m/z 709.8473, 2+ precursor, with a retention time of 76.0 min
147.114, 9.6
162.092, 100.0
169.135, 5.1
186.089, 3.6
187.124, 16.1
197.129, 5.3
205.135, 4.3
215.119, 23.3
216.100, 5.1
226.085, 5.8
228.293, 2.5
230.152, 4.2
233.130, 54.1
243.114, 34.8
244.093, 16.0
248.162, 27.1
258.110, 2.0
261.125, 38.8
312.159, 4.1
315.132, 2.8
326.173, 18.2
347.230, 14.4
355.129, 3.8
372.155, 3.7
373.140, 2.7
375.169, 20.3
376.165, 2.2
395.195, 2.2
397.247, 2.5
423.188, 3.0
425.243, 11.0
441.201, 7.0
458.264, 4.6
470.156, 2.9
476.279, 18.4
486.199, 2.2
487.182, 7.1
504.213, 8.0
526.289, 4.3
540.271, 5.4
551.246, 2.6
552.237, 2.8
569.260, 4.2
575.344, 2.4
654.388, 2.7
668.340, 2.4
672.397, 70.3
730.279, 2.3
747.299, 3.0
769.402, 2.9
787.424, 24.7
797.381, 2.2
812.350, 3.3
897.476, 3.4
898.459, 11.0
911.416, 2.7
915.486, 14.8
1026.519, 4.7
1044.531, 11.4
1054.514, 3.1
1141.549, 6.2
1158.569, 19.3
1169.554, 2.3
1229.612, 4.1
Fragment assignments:
ion	m/z
y1+	147.11
y2+	248.16
y3+	347.23
y4+	476.28
y5+	575.34
y6+	672.40
y7+	787.42
y8+	915.49
y9+	1044.53
y10+	1158.57
y11+	1229.61
b2+	261.13
b3+	375.17
b4+	504.21
b6+	747.30
y2-H2O+	230.15
y4-H2O+	458.26
y6-H2O+	654.39
y8-H2O+	897.48
y8-NH3+	898.46
y9-H2O+	1026.52
y10-NH3+	1141.55
b2-H2O+	243.11
b4-H2O+	486.20
b4-NH3+	487.18
b6-NH3+	730.28
a1+	162.09
a2+	233.13
int. PV-CO	169.14
int. AN	186.09
int. PV	197.13
int. NE-CO	216.10
int. NE-H2O	226.09
int. NE	244.09
int. EQ	258.11
int. DPV	312.16
int. ANE	315.13
int. PVE	326.17
int. EQD-H2O	355.13
int. NEQ	372.16
int. EQD	373.14
int. PVEV	425.24
int. DPVE	441.20
int. PVEVT	526.29
Candidates, best first:
1) (+42.01)-FANEQDPVEVTK [75%]
Measured neutral mass: 1417.680 Da

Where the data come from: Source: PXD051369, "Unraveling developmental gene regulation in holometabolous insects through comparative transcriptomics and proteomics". The sample was obtained from Bombyx mori. Sample details: material: whole animal; time: egg, freshly laid (white); stage: egg. Proteins were cut into peptides with trypsin. Which instrument and fragmentation? Orbitrap Exploris 480 and HCD.